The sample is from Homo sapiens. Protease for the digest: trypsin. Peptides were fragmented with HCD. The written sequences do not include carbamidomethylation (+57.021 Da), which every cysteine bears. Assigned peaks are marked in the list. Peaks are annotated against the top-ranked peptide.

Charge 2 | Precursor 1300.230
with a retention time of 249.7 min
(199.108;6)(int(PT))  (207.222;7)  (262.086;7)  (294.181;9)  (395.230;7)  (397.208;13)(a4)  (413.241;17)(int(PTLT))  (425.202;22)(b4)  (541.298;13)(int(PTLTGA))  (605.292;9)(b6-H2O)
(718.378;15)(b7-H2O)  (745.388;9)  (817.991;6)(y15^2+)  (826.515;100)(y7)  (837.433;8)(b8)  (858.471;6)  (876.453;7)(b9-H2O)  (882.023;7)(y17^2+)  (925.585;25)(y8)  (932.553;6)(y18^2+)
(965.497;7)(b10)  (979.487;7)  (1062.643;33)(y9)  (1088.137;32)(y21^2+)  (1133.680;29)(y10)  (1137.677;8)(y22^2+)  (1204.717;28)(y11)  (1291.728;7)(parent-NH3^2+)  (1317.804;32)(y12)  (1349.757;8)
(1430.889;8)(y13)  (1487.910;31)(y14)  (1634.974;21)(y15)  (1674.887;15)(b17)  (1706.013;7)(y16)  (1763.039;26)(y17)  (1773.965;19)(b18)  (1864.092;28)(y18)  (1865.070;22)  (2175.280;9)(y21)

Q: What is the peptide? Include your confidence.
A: (pyro)-QVDVPTLTGAFGILAAHVPTLQVLR
Estimated probability: 0.99
Alternative assignments: none found

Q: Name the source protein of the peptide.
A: ATP synthase F(1) complex subunit delta, mitochondrial (ATP5F1D, P30049), residues 57 to 81.

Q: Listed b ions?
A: b4, b8, b10, b17 and b18.

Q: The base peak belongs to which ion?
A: The peak at m/z 826.515 belongs to y7, i.e. the last 7 residues (PTLQVLR), charge 1+.

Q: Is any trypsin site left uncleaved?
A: Missed cleavages: none.